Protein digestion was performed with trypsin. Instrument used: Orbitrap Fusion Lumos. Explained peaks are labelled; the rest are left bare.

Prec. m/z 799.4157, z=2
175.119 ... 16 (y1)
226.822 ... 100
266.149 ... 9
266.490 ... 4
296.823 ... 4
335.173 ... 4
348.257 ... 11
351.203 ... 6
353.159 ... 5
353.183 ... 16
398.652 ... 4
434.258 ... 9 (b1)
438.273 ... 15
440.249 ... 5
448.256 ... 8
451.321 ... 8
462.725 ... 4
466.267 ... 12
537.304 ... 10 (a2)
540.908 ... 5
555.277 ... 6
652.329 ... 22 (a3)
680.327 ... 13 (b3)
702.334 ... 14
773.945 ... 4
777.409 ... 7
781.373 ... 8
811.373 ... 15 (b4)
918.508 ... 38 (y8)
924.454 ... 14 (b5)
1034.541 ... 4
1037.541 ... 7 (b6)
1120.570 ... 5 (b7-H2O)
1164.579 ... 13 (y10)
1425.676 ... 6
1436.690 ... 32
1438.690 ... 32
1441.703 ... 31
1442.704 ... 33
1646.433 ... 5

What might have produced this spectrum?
{"[+304.2071]-EMDMLLTVGER": "near certain"}

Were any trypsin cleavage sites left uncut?
Zero.

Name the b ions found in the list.
b1, b3, b4, b5 and b6.